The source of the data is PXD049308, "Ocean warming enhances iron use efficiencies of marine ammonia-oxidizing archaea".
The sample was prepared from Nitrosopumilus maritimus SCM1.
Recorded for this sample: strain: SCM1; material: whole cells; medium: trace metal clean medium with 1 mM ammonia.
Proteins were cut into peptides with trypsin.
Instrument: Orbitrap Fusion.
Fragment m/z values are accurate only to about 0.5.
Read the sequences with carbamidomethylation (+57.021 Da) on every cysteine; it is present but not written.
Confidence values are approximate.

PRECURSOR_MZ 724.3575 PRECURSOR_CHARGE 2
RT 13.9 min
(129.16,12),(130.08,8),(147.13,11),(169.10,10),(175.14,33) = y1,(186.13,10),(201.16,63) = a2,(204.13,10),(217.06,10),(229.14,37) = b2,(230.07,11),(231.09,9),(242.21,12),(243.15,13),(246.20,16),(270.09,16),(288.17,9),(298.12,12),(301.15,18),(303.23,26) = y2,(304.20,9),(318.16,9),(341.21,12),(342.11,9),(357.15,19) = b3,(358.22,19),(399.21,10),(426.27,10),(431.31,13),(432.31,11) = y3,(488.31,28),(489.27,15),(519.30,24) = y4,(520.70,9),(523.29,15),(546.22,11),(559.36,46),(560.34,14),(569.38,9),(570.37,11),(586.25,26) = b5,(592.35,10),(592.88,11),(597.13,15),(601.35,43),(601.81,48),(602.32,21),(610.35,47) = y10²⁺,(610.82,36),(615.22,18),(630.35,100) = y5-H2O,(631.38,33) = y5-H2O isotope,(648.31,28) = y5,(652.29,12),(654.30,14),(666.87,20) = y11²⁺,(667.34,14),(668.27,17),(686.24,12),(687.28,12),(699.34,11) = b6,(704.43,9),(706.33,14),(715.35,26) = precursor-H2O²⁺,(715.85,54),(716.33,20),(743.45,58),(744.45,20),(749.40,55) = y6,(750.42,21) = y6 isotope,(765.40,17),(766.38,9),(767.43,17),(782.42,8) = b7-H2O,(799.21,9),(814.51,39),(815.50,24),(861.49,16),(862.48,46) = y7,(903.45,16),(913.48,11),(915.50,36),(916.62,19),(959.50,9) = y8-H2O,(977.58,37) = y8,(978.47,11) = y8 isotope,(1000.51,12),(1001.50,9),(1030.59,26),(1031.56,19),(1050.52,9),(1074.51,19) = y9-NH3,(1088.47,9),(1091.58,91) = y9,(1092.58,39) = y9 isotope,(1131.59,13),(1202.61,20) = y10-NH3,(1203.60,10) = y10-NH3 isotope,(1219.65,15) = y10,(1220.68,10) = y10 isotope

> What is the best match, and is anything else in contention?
{"DLQNDLTESEKR": "firm, 99%"}

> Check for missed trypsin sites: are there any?
Total missed: 1 (after K11).

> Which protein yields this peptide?
Carboxypeptidase regulatory-like domain-containing protein (Nmar_1329, A9A2I6), residues 180 to 191.